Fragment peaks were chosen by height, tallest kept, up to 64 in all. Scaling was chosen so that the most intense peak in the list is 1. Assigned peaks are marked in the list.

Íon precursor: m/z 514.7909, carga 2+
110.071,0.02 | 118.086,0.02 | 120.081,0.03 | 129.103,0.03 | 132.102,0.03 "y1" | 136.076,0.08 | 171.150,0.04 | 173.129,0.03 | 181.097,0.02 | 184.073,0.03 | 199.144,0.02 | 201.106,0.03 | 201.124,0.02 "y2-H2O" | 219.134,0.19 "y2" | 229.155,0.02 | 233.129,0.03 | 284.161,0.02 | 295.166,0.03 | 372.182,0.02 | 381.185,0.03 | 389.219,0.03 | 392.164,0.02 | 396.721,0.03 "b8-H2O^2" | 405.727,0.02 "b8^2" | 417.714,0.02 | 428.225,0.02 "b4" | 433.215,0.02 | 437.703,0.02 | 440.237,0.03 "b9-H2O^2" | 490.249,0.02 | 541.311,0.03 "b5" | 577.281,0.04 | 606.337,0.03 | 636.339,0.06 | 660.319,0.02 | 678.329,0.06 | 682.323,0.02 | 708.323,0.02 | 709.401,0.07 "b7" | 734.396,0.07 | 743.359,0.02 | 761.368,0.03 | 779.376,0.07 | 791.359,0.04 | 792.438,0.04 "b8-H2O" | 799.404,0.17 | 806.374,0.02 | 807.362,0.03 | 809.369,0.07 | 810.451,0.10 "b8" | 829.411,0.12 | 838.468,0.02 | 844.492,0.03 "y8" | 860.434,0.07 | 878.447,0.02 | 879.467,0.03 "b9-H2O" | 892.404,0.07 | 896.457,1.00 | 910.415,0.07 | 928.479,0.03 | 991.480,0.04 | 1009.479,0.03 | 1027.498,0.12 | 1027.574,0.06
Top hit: SPSRLPATSL - 99%
Mods: none
Molecular formula: C44H77N13O15
Calculated mass: 1027.5662 Da
Precursor error: +1.0 ppm
Intensity explained: 18%
Cleavages seen: 6 of 9
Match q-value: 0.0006
Source protein: E3 ubiquitin-protein ligase SH3RF3 (SH3RF3, Q8TEJ3)
Species: Homo sapiens
Order taken from the database: S1-P2, S3-R4, P6-A7
Probable co-eluting peptide: MPYKGMTTV/2 at m/z 514.25, with 118.086 y1 | 392.164 b3 | 577.281 b5 | 636.339 y6 | 708.323 b6 | 799.404 y7 | 809.369 b7 | 896.457 y8 | 910.415 b8

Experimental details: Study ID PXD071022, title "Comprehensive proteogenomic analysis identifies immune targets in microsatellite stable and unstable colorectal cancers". Sample organism: Homo sapiens. Conditions of this sample: material: primary tumor tissue (colon); clinical group: gastrointestinal stromal tumor; extract: HLA class I peptides (W6/32 immunoprecipitation). The samples were not digested with a protease. Data were collected on Orbitrap Ascend.